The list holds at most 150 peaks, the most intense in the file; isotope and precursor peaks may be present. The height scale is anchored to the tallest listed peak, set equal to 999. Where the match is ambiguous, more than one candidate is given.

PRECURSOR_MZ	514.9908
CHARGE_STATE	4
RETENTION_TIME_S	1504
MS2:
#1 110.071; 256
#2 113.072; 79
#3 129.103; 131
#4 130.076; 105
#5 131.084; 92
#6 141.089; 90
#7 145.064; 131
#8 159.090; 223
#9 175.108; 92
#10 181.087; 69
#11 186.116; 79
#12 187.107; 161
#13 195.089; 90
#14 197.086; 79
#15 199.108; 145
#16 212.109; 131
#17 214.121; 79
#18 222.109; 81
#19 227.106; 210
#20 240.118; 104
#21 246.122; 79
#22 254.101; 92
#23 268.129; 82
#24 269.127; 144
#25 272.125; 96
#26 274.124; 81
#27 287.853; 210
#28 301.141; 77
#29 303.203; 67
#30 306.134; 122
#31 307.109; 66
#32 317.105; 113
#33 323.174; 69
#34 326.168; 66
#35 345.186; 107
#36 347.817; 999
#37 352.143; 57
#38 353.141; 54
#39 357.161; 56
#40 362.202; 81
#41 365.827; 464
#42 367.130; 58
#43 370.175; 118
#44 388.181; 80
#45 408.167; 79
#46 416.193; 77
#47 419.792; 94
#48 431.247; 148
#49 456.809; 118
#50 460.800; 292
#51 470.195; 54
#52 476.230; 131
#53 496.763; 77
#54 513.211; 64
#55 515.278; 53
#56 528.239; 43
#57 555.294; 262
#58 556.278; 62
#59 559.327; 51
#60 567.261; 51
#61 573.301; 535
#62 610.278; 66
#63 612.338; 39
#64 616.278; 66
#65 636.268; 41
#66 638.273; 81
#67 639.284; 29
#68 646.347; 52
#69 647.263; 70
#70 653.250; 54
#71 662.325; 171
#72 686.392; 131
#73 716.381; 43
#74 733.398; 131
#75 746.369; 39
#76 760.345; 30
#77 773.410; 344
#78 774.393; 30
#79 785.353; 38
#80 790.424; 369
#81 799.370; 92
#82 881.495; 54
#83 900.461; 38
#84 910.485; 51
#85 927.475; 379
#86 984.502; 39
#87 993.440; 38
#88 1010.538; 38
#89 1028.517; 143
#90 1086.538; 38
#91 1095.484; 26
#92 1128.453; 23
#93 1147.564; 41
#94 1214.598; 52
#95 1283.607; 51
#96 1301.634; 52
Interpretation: SGGDVNPESWTHGSSQQRK, 0.99
Mods: none
Explained intensity: 19%
Cleavages seen: 9 of 18
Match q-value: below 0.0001
Protein: Predicted metalloprotease (Cgl1636, Q8NQ18)
Taxon: Corynebacterium glutamicum
Observed mass: 2055.934 Da
Order taken from the database: S1-G2, G3-D4, V5-E8, Q16-K19
Ion assignments:
  559.33 y4
  733.40 y6
  790.42 y7
  927.48 y8
  1028.52 y9
  1214.60 y10
  1301.63 y11
  145.06 b2
  317.11 b4
  129.10 y1-H2O
  716.38 y6-NH3
  1283.61 y11-H2O
  110.07 H immonium
  159.09 W immonium

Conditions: Biological source: Corynebacterium glutamicum ATCC 13032. Conditions of this sample: strain: ATCC 13032; genotype: wild type; material: cells; medium: glucose minimal medium; time: late exponential phase; treatment: regular iron; dose: 36 µM iron. Protein cleavage by trypsin. Instrument | TripleTOF 6600.